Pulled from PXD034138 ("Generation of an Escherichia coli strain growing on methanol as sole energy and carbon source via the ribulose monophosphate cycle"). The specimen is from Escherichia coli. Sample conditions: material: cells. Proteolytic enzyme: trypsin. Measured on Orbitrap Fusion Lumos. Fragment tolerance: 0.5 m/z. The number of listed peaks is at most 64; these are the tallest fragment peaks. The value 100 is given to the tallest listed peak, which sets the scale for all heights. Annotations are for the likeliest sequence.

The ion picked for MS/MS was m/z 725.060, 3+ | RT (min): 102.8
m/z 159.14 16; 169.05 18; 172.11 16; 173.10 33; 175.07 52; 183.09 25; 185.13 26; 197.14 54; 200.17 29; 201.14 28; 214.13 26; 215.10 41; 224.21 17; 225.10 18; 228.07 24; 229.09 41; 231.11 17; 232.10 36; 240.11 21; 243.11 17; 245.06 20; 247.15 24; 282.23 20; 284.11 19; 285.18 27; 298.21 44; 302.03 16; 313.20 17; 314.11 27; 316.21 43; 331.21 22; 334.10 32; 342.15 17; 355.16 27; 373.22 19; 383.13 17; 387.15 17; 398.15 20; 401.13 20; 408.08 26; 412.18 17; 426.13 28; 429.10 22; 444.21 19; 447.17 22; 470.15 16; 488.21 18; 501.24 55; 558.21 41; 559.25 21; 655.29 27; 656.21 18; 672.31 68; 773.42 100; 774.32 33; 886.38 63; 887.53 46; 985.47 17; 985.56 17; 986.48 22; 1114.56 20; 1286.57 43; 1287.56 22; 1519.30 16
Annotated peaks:
175.07	y1 +R
232.10	y2 +G
331.21	y3 +V
444.21	y4 +L
501.24	y5 +G
672.31	y7 +NG
773.42	y8 +T
387.15	y8^2+
886.38	y9 +L
985.56	y10 +V
1114.56	y11 +E
1286.57	y13 +GD
373.22	b3 +KLM
488.21	b4 +D
245.06	b4^2+
215.10	y2-NH3
313.20	y3-H2O
314.11	y3-NH3
426.13	y4-H2O
655.29	y7-NH3
224.21	b2-H2O
225.10	b2-NH3
355.16	b3-H2O
470.15	b4-H2O
214.13	a2
558.21	y6 or y11^2+
774.32	y8 isotope
Possible peptides:
* KLMDSIAKGDEVLTNGGLVGR (confidence 99%)
Chemical formula: C92H161N27O31S
Species: Escherichia coli
Measured neutral mass: 2172.158 Da